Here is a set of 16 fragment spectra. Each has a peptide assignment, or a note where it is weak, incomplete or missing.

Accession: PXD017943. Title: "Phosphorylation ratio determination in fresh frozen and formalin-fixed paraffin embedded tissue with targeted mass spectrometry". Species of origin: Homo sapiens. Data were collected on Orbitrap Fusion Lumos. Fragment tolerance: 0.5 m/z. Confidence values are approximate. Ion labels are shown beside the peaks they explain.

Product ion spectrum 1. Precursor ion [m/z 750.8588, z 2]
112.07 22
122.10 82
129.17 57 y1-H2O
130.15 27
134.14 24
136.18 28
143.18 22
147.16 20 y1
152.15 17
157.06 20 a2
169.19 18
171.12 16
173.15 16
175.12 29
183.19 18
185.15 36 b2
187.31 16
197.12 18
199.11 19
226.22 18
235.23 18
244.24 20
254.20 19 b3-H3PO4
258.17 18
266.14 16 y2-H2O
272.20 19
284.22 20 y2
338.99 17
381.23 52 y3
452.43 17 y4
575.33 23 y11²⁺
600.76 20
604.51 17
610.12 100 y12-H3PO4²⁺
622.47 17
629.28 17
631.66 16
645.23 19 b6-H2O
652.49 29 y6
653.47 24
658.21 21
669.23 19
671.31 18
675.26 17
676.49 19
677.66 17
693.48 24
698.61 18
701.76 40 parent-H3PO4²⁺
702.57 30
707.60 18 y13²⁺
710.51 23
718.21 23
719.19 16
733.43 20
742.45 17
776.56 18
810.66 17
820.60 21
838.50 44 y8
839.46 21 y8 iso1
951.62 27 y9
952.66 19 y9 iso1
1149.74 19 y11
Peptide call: SPS(ph)PTLGESLAPHK (95%)
Modified residues: phosphorylation on S3; Molecular formula: C62H102N17O24P; Calculated mass: 1499.7021 Da; Cleavages seen: 10 of 13; Source protein: Pleckstrin homology-like domain family B member 1 (PHLDB1, Q86UU1)

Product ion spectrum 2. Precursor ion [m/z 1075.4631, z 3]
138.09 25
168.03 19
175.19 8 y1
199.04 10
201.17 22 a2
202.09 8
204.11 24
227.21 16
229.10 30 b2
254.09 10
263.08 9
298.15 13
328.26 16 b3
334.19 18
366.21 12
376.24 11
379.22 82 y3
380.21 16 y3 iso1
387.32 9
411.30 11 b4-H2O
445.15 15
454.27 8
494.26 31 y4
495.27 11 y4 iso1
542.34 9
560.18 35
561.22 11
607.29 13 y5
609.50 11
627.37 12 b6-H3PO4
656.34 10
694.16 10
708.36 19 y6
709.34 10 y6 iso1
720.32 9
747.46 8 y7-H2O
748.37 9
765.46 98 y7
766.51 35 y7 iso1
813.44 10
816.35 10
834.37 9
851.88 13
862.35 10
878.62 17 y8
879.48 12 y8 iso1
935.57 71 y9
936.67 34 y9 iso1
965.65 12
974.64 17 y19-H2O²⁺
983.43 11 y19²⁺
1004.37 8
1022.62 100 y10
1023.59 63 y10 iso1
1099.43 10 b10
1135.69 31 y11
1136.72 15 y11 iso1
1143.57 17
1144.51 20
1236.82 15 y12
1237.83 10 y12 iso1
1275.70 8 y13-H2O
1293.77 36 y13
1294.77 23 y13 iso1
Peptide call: EVVTS(ph)EDGSDC(cam)PEAM(ox)DLGTLSGIGTLDGFR (50%); or EVVTSEDGS(ph)DC(cam)PEAM(ox)DLGTLSGIGTLDGFR (30%); or EVVT(ph)SEDGSDC(cam)PEAM(ox)DLGTLSGIGTLDGFR (15%)
The site of the modification is ambiguous.
Source protein: Fibrinogen alpha chain (FGA, P02671)

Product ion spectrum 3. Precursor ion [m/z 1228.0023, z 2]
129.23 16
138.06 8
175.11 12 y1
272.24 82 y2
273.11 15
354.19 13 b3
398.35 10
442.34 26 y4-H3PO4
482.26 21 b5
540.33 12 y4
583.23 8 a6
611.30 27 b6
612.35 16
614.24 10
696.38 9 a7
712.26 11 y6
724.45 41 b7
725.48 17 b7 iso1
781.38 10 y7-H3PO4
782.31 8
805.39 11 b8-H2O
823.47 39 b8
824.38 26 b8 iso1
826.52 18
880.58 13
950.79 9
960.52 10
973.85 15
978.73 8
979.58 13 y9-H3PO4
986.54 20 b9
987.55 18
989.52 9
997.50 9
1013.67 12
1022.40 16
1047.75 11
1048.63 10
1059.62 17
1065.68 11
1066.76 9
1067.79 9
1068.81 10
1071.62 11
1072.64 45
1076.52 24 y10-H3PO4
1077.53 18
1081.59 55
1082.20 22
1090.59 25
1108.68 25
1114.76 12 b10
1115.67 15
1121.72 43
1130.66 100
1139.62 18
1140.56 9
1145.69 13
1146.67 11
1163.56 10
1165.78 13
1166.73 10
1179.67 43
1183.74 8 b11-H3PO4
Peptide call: TDHGAEIVYKS(ph)PVVS(ph)GDTS(ph)PR (95%)
Modified residues: phosphorylation on S11, phosphorylation on S15 and phosphorylation on S19; Molecular formula: C95H154N27O43P3; Calculated mass: 2453.9907 Da; Cleavages seen: 11 of 20; Source protein: Microtubule-associated protein tau (MAPT, P10636)

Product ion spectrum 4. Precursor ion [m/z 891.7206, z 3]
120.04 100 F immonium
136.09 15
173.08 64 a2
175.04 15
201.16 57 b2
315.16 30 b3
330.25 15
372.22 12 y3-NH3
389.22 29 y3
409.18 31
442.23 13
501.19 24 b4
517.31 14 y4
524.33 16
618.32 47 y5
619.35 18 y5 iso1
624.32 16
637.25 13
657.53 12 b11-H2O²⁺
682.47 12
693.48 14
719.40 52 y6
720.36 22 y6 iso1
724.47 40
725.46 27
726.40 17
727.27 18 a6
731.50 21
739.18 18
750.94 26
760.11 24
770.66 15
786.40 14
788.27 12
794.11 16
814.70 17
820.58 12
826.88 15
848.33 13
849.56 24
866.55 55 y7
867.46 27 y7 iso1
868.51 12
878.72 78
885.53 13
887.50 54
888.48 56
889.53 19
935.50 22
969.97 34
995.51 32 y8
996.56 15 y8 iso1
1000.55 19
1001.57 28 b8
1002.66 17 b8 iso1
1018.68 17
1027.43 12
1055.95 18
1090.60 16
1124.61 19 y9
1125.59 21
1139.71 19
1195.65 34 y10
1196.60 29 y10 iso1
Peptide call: SLNWSS(ph)FVDNTFAEEFTTQNQK (45%); or SLNWS(ph)SFVDNTFAEEFTTQNQK (35%); or SLNWSSFVDNT(ph)FAEEFTTQNQK (20%)
The site of the modification is ambiguous.
Source protein: LIM domain and actin-binding protein 1 (LIMA1, Q9UHB6)

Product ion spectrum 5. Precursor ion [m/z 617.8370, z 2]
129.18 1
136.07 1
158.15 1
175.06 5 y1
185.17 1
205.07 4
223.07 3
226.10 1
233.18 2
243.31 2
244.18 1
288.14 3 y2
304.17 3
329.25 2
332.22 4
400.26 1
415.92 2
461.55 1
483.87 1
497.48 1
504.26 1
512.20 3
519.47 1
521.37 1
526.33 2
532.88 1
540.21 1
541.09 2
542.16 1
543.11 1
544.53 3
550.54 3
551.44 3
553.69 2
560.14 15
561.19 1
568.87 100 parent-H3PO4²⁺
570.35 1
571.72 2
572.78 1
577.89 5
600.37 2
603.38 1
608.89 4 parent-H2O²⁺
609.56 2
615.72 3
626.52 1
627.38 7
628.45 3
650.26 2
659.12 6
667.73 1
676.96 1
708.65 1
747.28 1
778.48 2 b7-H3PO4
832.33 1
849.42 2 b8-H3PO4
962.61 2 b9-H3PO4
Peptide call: QNIKS(ph)KPALR (85%); or something else (15%)
Modified residues: phosphorylation on S5; Molecular formula: C50H92N17O17P; Calculated mass: 1233.6595 Da; Cleavages seen: 2 of 9

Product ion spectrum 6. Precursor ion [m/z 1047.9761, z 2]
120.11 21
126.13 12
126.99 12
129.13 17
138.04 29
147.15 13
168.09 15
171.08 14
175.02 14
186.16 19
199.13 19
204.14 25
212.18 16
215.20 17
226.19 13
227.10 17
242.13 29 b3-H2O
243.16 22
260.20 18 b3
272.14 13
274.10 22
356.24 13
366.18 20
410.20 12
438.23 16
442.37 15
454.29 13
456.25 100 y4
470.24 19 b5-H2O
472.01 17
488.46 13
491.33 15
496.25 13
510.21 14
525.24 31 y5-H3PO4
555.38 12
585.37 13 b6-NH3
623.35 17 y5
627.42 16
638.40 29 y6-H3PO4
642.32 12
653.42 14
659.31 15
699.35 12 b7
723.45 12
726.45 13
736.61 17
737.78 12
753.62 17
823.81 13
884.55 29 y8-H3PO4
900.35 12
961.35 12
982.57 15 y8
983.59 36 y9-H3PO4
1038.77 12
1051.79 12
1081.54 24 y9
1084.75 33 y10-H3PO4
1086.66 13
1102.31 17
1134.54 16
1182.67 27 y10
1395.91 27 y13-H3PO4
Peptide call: GSDIDNPTLTVMDIS(ph)PPSR (95%)
Modified residues: phosphorylation on S15; Molecular formula: C84H140N23O35PS; Calculated mass: 2093.9341 Da; Cleavages seen: 7 of 18; Source protein: Mitogen-activated protein kinase kinase kinase 2 (MAP3K2, Q9Y2U5)

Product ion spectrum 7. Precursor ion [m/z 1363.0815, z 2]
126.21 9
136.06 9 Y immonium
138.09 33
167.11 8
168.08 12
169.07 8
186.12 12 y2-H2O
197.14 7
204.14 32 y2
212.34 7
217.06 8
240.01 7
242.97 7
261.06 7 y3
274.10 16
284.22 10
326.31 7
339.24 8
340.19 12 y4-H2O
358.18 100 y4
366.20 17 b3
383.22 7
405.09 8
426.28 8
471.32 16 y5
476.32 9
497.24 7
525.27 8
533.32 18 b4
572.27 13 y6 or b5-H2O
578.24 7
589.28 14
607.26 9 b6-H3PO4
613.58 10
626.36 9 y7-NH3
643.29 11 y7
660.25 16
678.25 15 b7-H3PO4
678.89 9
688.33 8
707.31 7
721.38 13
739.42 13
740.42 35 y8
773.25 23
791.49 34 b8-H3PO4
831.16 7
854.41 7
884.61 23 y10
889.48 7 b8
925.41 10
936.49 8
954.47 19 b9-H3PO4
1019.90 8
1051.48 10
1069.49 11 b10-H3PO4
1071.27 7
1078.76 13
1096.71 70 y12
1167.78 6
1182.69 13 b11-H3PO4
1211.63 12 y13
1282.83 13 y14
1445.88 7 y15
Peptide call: DSYS(ph)GDALYDLYADPDGSPATLPGGK (80%); or DS(ph)YSGDALYDLYADPDGSPATLPGGK (20%)
The site of the modification is ambiguous.
Source protein: APC membrane recruitment protein 2 (AMER2, Q8N7J2)

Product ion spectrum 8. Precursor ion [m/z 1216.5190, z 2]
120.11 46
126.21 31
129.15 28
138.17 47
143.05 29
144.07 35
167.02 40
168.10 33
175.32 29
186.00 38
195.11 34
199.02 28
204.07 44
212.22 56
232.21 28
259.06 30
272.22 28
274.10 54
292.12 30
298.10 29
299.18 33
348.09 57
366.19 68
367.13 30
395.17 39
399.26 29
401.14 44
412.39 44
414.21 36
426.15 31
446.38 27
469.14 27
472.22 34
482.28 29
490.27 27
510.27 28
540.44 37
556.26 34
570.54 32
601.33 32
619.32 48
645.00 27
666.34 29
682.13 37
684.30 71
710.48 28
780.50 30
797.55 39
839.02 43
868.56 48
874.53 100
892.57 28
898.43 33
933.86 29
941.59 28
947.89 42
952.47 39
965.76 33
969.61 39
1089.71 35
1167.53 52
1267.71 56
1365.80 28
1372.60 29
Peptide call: unknown

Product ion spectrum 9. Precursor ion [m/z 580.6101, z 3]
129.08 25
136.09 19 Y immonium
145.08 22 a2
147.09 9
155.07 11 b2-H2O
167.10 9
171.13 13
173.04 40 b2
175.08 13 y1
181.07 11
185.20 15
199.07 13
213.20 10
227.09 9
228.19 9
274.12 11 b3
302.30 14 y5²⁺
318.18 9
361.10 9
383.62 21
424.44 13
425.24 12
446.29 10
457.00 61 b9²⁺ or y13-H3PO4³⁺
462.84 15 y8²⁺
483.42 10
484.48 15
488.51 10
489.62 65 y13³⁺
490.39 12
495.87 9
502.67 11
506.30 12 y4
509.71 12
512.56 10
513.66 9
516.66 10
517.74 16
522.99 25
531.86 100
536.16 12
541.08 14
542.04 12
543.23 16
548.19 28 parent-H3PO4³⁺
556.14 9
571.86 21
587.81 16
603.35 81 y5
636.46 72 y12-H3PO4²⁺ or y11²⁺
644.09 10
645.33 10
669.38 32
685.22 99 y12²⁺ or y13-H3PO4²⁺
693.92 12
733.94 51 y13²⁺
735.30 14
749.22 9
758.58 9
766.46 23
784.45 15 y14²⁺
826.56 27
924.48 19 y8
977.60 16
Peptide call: TATPPGYKPGS(ph)PPSFR (99%)
Modified residues: phosphorylation on S11; Molecular formula: C76H115N20O25P; Calculated mass: 1738.8080 Da; Cleavages seen: 6 of 15; Source protein: Atrophin-1 (ATN1, P54259)

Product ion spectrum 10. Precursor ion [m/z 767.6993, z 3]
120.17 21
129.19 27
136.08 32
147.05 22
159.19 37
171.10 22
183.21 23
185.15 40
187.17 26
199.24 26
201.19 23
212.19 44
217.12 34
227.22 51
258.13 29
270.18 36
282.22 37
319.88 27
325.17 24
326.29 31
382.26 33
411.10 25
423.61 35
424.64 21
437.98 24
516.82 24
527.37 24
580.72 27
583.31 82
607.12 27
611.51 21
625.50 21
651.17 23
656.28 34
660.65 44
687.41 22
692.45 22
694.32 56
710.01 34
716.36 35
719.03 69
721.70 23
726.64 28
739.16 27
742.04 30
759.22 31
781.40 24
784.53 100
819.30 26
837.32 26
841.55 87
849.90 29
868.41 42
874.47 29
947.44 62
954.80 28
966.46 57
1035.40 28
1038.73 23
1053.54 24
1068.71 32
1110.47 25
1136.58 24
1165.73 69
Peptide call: not identified

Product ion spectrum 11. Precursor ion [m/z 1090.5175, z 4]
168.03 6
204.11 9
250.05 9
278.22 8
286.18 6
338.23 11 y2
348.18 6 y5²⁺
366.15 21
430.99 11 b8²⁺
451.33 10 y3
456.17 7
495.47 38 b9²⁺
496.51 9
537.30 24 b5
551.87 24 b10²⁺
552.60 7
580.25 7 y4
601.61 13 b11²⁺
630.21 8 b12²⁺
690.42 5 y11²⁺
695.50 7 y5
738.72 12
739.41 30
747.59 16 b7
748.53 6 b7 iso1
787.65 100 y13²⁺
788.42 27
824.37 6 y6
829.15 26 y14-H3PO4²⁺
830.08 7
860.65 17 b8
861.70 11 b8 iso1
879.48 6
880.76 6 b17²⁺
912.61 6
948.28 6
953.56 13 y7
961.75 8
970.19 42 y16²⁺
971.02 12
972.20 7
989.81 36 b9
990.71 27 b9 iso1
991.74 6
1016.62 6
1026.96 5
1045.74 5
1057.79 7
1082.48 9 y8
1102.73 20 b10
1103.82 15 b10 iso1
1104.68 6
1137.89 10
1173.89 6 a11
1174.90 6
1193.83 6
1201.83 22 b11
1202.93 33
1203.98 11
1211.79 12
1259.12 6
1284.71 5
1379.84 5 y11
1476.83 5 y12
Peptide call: RPAVLPLLELVGESGNNTSTDGSLPST(ph)PPPAEEEEDELYR (40%); or RPAVLPLLELVGESGNNTSTDGSLPS(ph)TPPPAEEEEDELYR (15%); or RPAVLPLLELVGES(ph)GNNTSTDGSLPSTPPPAEEEEDELYR (15%); or RPAVLPLLELVGESGNNTSTDGS(ph)LPSTPPPAEEEEDELYR (10%); or something else (20%)
The site of the modification is ambiguous.

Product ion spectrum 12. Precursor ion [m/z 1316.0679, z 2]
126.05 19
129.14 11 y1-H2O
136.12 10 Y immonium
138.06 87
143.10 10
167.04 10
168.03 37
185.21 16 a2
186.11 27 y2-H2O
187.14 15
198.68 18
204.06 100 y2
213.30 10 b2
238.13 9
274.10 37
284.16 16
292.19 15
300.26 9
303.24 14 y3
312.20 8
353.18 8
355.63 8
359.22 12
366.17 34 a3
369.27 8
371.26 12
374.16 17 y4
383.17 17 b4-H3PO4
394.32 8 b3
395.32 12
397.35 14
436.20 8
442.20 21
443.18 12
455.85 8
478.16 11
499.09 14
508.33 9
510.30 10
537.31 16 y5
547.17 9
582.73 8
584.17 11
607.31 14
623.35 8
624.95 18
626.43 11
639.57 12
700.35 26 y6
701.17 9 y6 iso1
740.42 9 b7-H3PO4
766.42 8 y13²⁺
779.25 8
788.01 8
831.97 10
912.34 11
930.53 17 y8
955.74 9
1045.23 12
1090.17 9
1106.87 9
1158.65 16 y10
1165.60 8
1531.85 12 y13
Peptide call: LVT(ph)SLEDDFDEELDTEYYAVGK (55%); or LVTS(ph)LEDDFDEELDTEYYAVGK (40%)
The site of the modification is ambiguous.
Source protein: Transport and Golgi organization protein 1 homolog (MIA3, Q5JRA6)

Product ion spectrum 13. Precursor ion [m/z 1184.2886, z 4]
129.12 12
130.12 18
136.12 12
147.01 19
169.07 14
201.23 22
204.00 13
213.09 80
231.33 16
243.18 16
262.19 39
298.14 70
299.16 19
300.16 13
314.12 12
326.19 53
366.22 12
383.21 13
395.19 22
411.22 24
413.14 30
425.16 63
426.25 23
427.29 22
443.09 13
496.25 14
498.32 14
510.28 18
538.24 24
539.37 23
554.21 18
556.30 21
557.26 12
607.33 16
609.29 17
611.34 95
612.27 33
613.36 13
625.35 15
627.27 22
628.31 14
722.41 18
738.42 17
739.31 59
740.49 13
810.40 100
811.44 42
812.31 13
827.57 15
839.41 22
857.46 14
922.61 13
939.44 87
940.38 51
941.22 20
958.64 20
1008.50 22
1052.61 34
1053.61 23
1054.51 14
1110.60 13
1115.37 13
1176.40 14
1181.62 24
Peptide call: unassigned

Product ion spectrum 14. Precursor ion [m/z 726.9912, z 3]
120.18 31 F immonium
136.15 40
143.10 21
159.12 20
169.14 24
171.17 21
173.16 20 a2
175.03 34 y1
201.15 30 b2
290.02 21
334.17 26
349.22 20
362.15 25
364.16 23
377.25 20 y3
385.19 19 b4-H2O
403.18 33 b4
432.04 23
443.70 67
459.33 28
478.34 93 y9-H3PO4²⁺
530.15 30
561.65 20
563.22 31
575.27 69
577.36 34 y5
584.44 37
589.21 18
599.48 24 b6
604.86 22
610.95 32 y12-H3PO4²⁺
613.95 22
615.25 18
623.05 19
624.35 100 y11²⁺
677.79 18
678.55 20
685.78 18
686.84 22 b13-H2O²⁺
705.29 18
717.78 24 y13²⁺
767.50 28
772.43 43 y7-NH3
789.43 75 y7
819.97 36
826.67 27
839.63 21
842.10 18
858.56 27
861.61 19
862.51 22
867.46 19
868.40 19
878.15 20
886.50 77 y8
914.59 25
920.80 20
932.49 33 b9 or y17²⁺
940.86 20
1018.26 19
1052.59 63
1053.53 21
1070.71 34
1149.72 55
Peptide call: LSDSPVFDAPPS(ph)PPDSLSDR (99%)
Modified residues: phosphorylation on S12; Molecular formula: C91H140N23O37P; Calculated mass: 2177.9518 Da; Cleavages seen: 10 of 19; Source protein: mRNA decay activator protein ZFP36L2 (ZFP36L2, P47974)

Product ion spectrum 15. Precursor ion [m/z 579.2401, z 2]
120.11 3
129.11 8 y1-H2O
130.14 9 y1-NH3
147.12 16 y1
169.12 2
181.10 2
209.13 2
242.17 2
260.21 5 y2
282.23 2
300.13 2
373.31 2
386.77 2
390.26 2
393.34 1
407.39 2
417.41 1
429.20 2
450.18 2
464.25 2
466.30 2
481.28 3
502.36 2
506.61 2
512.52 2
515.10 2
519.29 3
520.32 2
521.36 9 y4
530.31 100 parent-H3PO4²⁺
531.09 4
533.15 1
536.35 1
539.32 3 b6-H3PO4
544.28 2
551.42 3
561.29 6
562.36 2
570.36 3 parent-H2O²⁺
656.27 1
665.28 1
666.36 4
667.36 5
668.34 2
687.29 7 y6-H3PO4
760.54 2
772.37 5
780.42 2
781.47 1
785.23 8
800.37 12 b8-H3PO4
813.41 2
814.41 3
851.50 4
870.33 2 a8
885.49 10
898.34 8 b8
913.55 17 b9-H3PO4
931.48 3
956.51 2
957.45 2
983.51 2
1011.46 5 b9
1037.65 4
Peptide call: APM(ox)GS(ph)PTC(cam)IK (95%)
Modified residues: oxidation on M3, phosphorylation on S5 and carbamidomethylation on C8; Molecular formula: C44H77N12O18PS2; Calculated mass: 1156.4658 Da; Cleavages seen: 3 of 9

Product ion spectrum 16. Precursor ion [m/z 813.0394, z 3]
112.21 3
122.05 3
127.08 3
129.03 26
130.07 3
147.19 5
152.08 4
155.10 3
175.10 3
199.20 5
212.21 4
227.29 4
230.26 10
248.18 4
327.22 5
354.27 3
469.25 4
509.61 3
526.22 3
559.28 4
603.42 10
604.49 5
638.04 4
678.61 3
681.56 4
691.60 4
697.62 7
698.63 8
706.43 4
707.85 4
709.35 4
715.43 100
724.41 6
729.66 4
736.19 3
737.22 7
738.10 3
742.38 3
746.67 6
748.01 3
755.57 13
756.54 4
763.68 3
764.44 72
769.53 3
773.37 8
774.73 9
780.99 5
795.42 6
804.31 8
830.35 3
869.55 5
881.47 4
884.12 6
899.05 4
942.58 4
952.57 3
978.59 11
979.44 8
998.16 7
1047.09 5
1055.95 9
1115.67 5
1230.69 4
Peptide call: no peptide assigned